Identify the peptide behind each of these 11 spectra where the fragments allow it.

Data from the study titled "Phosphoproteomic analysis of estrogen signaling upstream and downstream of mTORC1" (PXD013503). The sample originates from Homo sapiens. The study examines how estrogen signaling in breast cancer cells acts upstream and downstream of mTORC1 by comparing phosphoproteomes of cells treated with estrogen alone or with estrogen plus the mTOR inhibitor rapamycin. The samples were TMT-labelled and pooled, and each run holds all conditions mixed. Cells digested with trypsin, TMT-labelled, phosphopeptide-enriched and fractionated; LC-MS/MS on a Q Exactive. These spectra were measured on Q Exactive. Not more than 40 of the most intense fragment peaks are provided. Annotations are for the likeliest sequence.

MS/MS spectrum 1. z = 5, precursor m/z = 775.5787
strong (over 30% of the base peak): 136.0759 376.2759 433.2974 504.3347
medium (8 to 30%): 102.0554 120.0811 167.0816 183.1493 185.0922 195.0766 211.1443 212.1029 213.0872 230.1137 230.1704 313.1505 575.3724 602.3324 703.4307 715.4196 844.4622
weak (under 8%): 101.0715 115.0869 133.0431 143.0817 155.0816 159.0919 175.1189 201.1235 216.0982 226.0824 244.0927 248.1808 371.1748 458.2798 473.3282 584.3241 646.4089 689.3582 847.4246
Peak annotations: -
Putative IDs: not identified

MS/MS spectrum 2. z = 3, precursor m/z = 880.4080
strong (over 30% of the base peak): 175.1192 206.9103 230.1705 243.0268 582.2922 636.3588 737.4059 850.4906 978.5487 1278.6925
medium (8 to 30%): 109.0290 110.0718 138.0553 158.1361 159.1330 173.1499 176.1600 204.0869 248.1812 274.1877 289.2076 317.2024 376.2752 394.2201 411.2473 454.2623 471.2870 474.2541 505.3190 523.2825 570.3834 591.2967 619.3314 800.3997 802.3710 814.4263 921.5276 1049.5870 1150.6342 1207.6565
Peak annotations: -
Putative IDs: unknown

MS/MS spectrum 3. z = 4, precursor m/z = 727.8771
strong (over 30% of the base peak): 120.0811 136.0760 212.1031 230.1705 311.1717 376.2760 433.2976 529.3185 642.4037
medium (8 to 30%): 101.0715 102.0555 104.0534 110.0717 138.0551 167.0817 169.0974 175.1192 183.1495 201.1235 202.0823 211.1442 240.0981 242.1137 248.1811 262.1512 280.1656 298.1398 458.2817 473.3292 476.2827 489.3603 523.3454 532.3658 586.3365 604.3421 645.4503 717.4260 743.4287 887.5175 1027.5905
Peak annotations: -
Putative IDs: unknown

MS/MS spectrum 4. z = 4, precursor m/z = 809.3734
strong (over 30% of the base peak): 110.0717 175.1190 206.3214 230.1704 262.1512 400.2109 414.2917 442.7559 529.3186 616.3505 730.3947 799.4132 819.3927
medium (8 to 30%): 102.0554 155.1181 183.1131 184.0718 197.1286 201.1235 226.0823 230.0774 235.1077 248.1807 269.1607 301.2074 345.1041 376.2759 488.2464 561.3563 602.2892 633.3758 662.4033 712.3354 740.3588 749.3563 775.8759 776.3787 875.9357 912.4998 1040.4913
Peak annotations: -
Putative IDs: no peptide assigned

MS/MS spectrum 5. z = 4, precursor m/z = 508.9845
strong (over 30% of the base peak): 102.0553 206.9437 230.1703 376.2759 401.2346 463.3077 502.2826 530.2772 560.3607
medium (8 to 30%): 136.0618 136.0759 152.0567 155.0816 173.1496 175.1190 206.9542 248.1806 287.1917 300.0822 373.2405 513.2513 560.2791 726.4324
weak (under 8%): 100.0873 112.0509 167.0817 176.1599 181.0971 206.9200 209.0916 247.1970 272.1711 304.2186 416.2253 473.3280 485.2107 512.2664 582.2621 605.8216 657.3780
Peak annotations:
y1 +K(+229.16) 376.2759
y2 +S 463.3077
y3 +P 560.3607
b1 +(+229.16)-G 287.1917
b2 +N 401.2346
b3 +E 530.2772
y3-NH3²⁺ 272.1711
y5-H3PO4 726.4324
b3-H2O 512.2664
b3-NH3 513.2513
a2 373.2405
a3 502.2826
int(PG) 155.0816
imm. E 102.0553
whole tag 230.1703
Putative IDs: {"(+229.16)-GNEPGSDRS(+79.97)PS(+79.97)PSK(+229.16)": "70%", "(+229.16)-GNEPGS(+79.97)DRSPS(+79.97)PSK(+229.16)": "15%", "(+229.16)-GNEPGS(+79.97)DRS(+79.97)PSPSK(+229.16)": "15%"}
The doubt is over which residue is modified.
Source protein: Regulation of nuclear pre-mRNA domain-containing protein 2 (RPRD2, Q5VT52)

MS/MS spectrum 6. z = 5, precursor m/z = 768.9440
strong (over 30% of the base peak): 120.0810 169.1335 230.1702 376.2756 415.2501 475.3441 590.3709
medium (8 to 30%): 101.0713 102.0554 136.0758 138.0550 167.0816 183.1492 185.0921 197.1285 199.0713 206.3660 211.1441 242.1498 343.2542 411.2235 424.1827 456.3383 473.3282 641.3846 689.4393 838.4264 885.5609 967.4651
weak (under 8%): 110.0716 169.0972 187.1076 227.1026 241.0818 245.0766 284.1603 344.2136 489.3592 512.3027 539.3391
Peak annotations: -
Putative IDs: not identified

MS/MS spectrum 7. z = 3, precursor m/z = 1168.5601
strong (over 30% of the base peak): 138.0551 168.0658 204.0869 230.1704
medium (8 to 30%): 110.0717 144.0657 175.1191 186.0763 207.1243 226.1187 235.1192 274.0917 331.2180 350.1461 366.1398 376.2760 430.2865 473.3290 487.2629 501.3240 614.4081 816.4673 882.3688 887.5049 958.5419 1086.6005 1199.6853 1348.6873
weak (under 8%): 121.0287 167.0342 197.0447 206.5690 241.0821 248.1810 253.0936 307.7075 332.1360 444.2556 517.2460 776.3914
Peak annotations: -
Putative IDs: none found

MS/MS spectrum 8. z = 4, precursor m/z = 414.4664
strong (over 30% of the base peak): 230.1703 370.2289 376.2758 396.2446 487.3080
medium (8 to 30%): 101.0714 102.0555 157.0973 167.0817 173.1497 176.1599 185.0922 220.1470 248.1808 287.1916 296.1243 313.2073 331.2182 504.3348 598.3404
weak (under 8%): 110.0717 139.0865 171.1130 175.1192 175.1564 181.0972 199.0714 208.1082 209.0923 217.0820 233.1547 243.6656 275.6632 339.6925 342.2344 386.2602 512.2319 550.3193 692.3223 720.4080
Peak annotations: -
Putative IDs: unknown

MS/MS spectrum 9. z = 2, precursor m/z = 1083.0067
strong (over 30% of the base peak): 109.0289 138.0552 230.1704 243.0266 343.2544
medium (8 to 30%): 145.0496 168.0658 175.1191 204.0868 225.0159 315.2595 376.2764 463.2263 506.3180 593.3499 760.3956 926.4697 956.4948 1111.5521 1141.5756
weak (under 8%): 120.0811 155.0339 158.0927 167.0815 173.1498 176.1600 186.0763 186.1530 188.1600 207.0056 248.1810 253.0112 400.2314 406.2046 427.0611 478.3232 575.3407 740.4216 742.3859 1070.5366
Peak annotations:
y1 +R 175.1191
y4 +GSS 406.2046
y5 +G 463.2263
y8 +PSI 760.3956
b1 +(+229.16)-I 343.2544
b2 +Y 506.3180
b3 +S 593.3499
b4 +F 740.4216
b6 +TD 956.4948
b7 +N 1070.5366
b8 +A 1141.5756
y1-NH3 158.0927
y8-H2O 742.3859
y10-H3PO4 926.4697
y12-H3PO4 1111.5521
b3-H2O 575.3407
a1 315.2595
a2 478.3232
imm. F 120.0811
whole tag 230.1704
Putative IDs: {"(+229.16)-IYSFTDNAPS(+79.97)PSIGGSSR": "98%"}
Chemical formula: C88[13C]4H143N23[15N]O34P
Calculated mass: 2164.0041 Da
Source protein: Zinc finger protein 609 (ZNF609, O15014)
Residues the ladder does not order: T5-D6, P9-S10, P11-I13, G15-S17

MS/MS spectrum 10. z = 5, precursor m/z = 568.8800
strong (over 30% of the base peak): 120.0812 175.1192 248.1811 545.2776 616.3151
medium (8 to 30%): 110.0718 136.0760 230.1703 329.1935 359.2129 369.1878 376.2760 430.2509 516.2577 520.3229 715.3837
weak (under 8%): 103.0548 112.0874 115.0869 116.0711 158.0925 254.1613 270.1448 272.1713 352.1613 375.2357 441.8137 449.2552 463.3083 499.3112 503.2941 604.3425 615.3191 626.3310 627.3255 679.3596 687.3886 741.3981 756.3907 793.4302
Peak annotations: -
Putative IDs: unassigned

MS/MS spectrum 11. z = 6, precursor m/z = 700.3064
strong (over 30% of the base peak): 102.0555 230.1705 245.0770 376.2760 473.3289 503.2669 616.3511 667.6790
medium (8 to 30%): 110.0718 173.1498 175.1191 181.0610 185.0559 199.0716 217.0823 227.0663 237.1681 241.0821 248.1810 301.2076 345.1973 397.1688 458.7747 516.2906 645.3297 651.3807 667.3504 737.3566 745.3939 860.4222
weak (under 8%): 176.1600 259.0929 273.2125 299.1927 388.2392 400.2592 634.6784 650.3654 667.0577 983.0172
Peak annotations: -
Putative IDs: unidentified